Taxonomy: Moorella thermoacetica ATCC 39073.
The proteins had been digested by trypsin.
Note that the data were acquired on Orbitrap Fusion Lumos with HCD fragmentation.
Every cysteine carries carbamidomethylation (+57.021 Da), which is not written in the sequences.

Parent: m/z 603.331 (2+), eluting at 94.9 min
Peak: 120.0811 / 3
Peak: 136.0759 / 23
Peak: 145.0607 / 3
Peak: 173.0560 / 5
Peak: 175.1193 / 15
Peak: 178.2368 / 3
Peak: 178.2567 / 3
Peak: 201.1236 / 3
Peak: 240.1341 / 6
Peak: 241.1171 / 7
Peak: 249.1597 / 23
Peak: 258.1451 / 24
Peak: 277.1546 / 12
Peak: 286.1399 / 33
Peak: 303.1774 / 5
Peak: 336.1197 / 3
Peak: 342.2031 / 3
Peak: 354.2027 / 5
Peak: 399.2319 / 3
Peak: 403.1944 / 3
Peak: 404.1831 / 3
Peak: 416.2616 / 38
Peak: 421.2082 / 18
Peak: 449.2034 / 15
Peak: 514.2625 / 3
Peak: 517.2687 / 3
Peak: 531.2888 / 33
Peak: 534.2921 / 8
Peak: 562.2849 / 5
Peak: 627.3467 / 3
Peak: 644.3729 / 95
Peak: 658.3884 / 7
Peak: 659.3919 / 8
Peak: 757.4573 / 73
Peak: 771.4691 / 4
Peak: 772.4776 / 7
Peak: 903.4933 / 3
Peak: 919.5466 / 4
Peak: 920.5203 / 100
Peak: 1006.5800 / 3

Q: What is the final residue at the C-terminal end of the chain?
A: Arginine (R).

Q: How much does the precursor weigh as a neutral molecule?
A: Result 1204.647 Da; calc: (m/z − 1.00728) × 2.

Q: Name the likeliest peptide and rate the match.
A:
#1 N(+0.98)GIYIIDLQR (secure, 99%)

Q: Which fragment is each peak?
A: imm. Y at 136.08; a2 at 145.06; b2 at 173.06; y1 at 175.12; internal-IY-CO at 249.16; a3 at 258.15; internal-IY at 277.15; b3 at 286.14; y2 at 303.18; internal-IID at 342.20; y3-NH3 at 399.23; y3 at 416.26; a4 at 421.21; b4 at 449.20; y4-NH3 at 514.26; y4 at 531.29; a5 at 534.29; b5 at 562.28; y5-NH3 at 627.35; y5 at 644.37; y6 at 757.46; y7 at 920.52

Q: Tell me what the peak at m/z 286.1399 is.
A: That's b3 at m/z 286.1399, in other words the first 3 residues (NGI), charge 1+.